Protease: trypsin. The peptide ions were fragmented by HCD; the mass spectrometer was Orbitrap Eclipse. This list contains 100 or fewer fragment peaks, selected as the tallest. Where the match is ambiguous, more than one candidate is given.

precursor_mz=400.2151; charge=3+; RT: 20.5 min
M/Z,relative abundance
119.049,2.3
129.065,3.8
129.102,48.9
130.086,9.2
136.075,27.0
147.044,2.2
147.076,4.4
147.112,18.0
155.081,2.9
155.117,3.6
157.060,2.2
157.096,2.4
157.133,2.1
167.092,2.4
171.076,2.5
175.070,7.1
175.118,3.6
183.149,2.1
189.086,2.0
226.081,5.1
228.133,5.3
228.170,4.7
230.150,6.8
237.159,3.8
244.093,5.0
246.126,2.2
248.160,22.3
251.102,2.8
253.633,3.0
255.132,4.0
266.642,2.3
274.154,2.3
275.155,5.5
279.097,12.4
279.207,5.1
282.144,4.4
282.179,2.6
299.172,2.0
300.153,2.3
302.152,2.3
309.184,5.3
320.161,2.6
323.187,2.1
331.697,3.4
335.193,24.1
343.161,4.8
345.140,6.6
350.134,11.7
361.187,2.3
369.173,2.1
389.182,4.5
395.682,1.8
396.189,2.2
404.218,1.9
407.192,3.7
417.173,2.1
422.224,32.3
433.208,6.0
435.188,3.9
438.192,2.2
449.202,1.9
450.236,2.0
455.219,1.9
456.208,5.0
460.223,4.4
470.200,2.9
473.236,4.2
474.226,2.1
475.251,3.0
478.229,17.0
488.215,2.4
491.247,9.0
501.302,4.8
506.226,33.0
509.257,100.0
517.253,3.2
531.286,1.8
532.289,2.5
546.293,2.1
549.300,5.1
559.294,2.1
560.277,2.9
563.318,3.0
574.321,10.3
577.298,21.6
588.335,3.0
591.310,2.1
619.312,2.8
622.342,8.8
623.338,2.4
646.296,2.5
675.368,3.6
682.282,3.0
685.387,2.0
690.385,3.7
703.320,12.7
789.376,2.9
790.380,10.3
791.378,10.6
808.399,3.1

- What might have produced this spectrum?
  VKYDALSSSTK, 0.99

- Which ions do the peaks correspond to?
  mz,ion
509.26,y5
129.10,y1-H2O
422.22,y4
136.08,imm. Y
335.19,y3
248.16,y2
577.30,b5
147.11,y1
478.23,int(KYDA)
279.10,int(YD)
350.13,int(YDA)
791.38,y8-NH3
130.09,y1-NH3
491.25,y5-H2O
622.34,y6
175.07,int(SS)
230.15,y2-H2O
549.30,a5
228.17,b2
147.08,int(SS-CO)
255.13,y5 2+
407.19,int(KYD)
690.39,b6
675.37,y7-H2O
808.40,y8
253.63,b4 2+
560.28,b5-NH3
251.10,int(YD-CO)
171.08,int(ST-H2O)
300.15,int(DAL)
396.19,y8-NH3 2+
246.13,y5-H2O 2+
157.06,int(SS-H2O)
559.29,b5-H2O
189.09,int(ST)
404.22,y4-H2O

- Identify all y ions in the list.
  y1, y2, y3, y4, y5, y6 and y8.

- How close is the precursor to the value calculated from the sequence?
  The computed m/z is 400.2153; the error is therefore -0.5 ppm.

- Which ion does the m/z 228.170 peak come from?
  The ion b2 gives the peak at m/z 228.170; it corresponds to the first 2 residues (VK), charge 1+.

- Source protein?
  E2F4_5 (LSAA_10201, A0A7R8D2X8), residues 1326 to 1336; it is shared, with other genes numbering 2.